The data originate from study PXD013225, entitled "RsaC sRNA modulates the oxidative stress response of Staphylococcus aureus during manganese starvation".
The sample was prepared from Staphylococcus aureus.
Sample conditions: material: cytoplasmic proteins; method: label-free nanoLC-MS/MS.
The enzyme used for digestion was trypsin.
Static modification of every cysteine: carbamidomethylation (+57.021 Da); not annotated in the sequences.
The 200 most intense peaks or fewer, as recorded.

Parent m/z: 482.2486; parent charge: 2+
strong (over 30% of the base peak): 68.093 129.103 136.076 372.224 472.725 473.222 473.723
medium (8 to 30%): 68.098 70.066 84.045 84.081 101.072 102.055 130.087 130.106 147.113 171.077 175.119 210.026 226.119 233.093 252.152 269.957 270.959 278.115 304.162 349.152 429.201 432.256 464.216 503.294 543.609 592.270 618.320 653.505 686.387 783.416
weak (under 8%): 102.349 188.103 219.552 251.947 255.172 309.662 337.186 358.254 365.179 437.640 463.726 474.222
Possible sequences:
1. YNAKDPQK - 0.95
Calculated monoisotopic mass: 962.4821 Da | Error: +0.5 ppm | Explained intensity: 43% | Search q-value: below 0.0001 | Observed mass: 962.483 Da
Ion assignments: y1 = 147.113; y3 = 372.224; y6 = 686.387; b2 = 278.115; b3 = 349.152; b5 = 592.270; y1-H2O = 129.103; y1-NH3 = 130.087; immonium P = 70.066; immonium Q-NH3 = 84.045; immonium K-NH3 = 84.081; immonium Q = 101.072; immonium Y = 136.076; y1-H2O 13C = 130.106